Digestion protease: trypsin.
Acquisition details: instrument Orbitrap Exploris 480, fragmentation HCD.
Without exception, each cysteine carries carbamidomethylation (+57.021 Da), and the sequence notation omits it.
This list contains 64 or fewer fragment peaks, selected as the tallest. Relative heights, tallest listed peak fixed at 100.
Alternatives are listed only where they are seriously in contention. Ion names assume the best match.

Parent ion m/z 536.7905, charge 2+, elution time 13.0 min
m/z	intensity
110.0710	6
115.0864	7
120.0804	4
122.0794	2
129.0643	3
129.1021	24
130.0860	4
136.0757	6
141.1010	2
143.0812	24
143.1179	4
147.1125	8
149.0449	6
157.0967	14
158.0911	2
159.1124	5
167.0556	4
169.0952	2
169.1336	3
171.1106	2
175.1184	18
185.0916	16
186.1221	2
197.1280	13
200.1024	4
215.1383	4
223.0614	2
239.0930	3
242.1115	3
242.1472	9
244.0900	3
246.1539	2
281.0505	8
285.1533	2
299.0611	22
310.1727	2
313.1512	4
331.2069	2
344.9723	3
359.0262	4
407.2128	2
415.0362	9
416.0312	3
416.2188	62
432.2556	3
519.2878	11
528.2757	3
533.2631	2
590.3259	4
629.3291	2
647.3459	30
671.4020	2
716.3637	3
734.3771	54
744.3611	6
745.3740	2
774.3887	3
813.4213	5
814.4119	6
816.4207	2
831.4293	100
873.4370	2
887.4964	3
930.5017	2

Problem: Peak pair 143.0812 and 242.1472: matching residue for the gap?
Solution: gap=99.0660; residue=valine (V); residue mass=99.0684

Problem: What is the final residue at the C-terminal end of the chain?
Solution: Arginine (R)

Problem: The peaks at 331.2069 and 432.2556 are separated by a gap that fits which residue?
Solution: Between the peaks lies a gap of 101.0487, matching threonine (T), for which the residue mass is 101.0477.

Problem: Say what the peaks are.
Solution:
- 175.1184: y1 +R
- 331.2069: y3 +GV
- 432.2556: y4 +T
- 519.2878: y5 +S
- 590.3259: y6 +A
- 647.3459: y7 +G
- 734.3771: y8 +S
- 831.4293: y9 +P
- 416.2188: y9 2+
- 930.5017: y10 +V
- 143.0812: b2 +AA
- 242.1472: b3 +V
- 158.0911: y1-NH3
- 629.3291: y7-H2O
- 716.3637: y8-H2O
- 813.4213: y9-H2O
- 407.2128: y9-H2O 2+
- 115.0864: a2
- 528.2757: prec-NH3 2+
- 129.0643: internal GA
- 129.1021: internal GV-CO
- 143.1179: internal AV-CO
- 157.0967: internal GV
- 169.1336: internal VP-CO
- 171.1106: internal AV
- 185.0916: internal PS
- 197.1280: internal VP
- 242.1115: internal PSG
- 313.1512: internal PSGA

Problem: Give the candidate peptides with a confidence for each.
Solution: AAVPSGASTGVR [firm, 99%]

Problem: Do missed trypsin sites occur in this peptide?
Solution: Zero.

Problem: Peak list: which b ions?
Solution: b2 and b3.

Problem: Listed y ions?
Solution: y1, y3, y4, y5, y6, y7, y8, y9 and y10.

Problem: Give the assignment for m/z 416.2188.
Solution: Peak at m/z 416.2188, assigned y9 2+: the last 9 residues (PSGASTGVR), charge 2+.